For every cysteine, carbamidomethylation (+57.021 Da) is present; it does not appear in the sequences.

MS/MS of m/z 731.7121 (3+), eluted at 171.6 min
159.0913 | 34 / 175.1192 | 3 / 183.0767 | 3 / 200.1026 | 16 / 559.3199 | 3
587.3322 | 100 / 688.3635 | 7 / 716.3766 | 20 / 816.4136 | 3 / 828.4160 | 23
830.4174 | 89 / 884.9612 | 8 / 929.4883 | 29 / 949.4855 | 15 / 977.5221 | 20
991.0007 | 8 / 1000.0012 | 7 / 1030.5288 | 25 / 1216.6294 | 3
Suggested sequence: AQGQGLHVSVWTVNEPALMR
Assignment confidence: very likely, 90%
Lower-ranked matches: nothing close
Mods: none
Calculated mass: 2192.1161 Da
Precursor error: -0.7 ppm
Share of listed intensity explained: 82%
Backbone bonds with an ion: 8 of 19
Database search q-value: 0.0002
Protein: Glycerophosphoryl diester phosphodiesterase (ugpQ, Q88KY7)
Protein's organism: Pseudomonas putida
Residues the ladder does not order: A1-Q2, G3-V10, P16-M19
Interpreted peaks: imm W (159.0913); y1 (175.1192); b2-NH3 (183.0767); b2 (200.1026); y5 (587.3322); y6 (716.3766); y7 (830.4174); y8 (929.4883); b10 (977.5221); y9 (1030.5288); y10 (1216.6294)

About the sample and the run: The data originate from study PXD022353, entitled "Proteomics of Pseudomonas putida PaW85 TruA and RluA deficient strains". This sample is of Pseudomonas putida KT2440 origin. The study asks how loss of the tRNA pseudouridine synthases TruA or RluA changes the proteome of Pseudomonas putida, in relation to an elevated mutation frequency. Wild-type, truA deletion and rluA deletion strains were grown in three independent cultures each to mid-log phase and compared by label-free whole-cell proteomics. The sample: strain: PaW85 (KT2440 isogenic); material: whole cells; genotype: wild type; medium: M9 glucose + casamino acids; time: mid-log phase. The proteins were cleaved with trypsin. Instrument: LTQ Orbitrap XL.